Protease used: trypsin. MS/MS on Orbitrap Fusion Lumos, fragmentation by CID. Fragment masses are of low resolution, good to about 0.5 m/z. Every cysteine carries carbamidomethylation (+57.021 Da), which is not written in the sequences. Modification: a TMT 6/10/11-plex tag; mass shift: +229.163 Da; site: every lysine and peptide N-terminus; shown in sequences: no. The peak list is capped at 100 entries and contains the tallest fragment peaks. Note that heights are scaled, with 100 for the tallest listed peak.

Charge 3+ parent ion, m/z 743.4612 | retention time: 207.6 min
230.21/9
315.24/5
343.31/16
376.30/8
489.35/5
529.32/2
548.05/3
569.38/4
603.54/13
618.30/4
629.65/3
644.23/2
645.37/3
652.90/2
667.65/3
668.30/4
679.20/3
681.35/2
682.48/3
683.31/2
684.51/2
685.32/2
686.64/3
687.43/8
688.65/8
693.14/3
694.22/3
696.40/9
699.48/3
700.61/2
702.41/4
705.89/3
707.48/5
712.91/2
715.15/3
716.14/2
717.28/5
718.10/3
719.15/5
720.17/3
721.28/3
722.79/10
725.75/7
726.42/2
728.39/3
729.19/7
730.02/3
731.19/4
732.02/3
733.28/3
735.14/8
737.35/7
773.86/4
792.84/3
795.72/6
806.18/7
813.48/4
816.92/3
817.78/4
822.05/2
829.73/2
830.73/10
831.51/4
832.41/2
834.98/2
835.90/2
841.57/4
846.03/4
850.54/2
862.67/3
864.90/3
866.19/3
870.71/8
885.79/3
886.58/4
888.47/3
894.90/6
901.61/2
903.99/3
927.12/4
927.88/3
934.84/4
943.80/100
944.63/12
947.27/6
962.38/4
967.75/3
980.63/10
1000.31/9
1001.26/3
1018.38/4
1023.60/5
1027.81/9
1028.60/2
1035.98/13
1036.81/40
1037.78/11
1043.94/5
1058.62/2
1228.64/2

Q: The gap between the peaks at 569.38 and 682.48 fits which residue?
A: A difference of 113.10 is observed; it matches leucine or isoleucine (L/I), residue mass 113.08.

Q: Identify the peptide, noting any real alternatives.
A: LPEILVETKEELK
Probability correct: 99%

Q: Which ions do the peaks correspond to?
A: 376.30 [y1], 489.35 [y2], 603.54 [y6^2], 830.73 [y10^2], 943.80 [y12^2], 343.31 [b1], 569.38 [b3], 682.48 [b4], 1023.60 [b7]